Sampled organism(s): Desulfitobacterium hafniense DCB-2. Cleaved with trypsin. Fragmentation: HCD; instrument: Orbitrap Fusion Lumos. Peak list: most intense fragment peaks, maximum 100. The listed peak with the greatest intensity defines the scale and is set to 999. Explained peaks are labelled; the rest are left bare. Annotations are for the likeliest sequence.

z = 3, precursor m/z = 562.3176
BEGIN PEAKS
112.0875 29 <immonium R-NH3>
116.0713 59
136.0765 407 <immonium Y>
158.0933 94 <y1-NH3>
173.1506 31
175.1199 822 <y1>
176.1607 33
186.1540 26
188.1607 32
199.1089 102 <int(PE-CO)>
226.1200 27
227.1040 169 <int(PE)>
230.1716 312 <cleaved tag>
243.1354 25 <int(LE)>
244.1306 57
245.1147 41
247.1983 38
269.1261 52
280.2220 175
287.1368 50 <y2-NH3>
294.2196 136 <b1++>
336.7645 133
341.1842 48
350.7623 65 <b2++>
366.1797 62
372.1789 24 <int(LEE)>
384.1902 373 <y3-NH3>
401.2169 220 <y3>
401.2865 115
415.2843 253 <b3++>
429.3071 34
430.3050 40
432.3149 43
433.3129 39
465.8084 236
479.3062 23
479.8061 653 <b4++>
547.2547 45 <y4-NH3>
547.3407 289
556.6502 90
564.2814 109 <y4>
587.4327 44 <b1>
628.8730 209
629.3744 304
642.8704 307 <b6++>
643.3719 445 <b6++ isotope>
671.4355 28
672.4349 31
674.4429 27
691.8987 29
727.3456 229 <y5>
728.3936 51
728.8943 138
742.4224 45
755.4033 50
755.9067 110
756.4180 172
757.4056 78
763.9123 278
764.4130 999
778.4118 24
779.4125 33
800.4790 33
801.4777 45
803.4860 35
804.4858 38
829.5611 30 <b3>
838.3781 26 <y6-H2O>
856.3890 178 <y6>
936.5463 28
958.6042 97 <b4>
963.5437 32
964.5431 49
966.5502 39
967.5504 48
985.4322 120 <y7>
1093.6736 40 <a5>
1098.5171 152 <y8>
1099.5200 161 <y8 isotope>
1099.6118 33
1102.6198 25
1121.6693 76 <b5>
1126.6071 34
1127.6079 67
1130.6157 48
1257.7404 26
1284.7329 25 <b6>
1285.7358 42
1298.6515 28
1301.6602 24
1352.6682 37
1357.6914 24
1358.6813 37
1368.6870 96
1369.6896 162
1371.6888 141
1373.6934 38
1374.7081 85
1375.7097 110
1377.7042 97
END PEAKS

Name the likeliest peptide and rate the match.
(tmt)-K(tmt)LEEYYPER
Est. probability: 99%
Not ruled out: -

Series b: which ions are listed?
b1, b2, b3, b4, b5 and b6.